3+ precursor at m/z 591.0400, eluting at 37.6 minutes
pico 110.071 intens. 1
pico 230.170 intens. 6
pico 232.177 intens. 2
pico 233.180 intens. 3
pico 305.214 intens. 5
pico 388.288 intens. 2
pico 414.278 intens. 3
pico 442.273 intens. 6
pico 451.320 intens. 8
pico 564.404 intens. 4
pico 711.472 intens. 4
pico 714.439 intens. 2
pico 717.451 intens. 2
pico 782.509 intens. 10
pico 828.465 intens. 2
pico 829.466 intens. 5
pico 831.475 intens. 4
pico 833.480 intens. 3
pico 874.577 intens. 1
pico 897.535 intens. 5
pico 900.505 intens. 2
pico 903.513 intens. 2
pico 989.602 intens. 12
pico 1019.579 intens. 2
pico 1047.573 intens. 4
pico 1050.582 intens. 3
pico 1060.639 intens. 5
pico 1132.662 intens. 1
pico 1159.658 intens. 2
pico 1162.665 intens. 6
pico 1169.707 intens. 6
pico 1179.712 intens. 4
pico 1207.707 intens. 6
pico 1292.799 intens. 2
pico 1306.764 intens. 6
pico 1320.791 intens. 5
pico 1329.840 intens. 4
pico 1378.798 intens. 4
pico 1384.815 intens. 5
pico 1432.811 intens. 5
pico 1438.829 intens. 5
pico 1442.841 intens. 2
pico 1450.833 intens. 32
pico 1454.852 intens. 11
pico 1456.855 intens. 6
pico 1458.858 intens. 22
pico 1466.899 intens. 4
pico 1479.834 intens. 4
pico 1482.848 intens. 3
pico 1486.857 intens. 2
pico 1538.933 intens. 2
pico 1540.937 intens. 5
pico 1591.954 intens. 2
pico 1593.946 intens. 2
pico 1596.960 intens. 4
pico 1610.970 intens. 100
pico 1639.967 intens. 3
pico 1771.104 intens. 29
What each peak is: 451.320 is y1, 564.404 is y2, 711.472 is y3, 782.509 is y4, 897.535 is y5, 1329.840 is y6, 442.273 is b1, 874.577 is b2, 989.602 is b3, 1060.639 is b4, 1207.707 is b5, 1320.791 is b6, 414.278 is a1, 1179.712 is a5, 1292.799 is a6, 1771.104 is parent, 110.071 is imm H, 305.214 is whole tag
Leading candidate: [TMTpro]-HK[TMTpro]DAFLK[TMTpro]
Estimated confidence: 99%
Also possible: nothing close
Modifications: a TMTpro tag on the N-terminus, a TMTpro tag on K2 and a TMTpro tag on K7
Chemical formula: C64[13C]21H138N14[15N]6O19
Calculated mass: 1770.0974 Da
Cleavages seen: 6 of 6
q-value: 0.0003
Precursor neutral mass: 1770.098 Da
Residues the ladder does not order: none

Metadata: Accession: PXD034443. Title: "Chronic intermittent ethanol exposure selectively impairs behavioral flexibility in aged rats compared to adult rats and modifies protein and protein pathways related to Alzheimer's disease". Derived from Rattus norvegicus. Recorded for this sample: material: hippocampus; time: aged (70 weeks old at start); tmt mix: ethanol gavage and water gavage rats; fraction: 15. Enzymatic digestion was performed using trypsin. Instrument | Q Exactive HF.